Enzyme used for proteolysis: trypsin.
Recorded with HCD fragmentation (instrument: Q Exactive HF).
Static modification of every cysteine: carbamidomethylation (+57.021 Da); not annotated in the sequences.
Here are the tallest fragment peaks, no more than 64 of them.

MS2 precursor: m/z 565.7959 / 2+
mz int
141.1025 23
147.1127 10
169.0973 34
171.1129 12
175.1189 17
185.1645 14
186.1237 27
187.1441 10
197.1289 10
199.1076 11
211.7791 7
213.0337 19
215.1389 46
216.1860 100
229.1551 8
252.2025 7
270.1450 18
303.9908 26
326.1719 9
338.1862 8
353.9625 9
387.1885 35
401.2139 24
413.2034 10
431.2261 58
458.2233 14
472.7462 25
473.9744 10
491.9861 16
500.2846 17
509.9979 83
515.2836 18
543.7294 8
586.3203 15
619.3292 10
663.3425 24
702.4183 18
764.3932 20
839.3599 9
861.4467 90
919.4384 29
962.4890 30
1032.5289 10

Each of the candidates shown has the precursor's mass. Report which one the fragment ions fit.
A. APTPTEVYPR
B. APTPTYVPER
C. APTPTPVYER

B. The number of matched b and y ions is 8 for A, 10 for B and 8 for C.

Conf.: high
Ion assignments: y1 (175.1189), y3 (401.2139), y4 (500.2846), y5 (663.3425), y6 (764.3932), y7 (861.4467), y7++ (431.2261), y8 (962.4890), b2 (169.0973), b3 (270.1450), y8-H2O++ (472.7462), a2 (141.1025), int. VPE (326.1719)